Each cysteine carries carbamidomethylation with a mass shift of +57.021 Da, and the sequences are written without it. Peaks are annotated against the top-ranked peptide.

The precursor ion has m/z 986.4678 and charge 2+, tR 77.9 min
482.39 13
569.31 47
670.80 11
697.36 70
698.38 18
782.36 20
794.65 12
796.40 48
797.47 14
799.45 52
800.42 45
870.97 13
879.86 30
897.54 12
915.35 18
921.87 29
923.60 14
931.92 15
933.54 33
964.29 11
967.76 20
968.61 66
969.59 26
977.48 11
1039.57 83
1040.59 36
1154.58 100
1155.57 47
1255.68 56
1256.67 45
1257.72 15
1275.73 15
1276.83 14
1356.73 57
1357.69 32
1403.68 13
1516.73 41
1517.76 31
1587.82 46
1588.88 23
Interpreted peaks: {"482.39": "y4", "569.31": "y5 +S", "697.36": "y6 +Q", "796.40": "y7 +V", "1039.57": "y9 +GW", "1154.58": "y10 +N[+0.9840]", "1255.68": "y11 +T", "1356.73": "y12 +T", "1516.73": "y13 +C", "1587.82": "y14 +A", "794.65": "y14²⁺", "879.86": "y16²⁺ +GI", "933.54": "b9", "1275.73": "b12 +GWV", "1403.68": "b13 +Q", "977.48": "p-H2O²⁺", "698.38": "y6 iso1", "797.47": "y7 iso1", "1040.59": "y9 iso1", "1155.57": "y10 iso1", "1256.67": "y11 iso1", "1276.83": "b12 iso1", "1357.69": "y12 iso1", "1517.76": "y13 iso1", "1588.88": "y14 iso1"}
Likeliest peptide: LTGIACTTN[+0.9840]GWVQSYGSR (99%)
Modifications: deamidation on N9
Calculated mass: 1970.9156 Da
Explained intensity: 72%
Cleavages seen: 11 of 17
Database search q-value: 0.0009

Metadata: The sample comes from Thermaerobacillus caldiproteolyticus. Sample details: strain: 1A02591; material: culture supernatant (secretome); medium: casein medium (0.3% casein, 0.2% yeast extract, artificial seawater, pH 7.5); time: 12 h growth at 55°C; extract: TCA/acetone precipitated proteins, trypsin digest; genome: JAEILW000000000. The peptides result from digestion with trypsin. How were the spectra acquired? On LTQ Orbitrap Elite, using CID. Fragment tolerance: 0.5 m/z.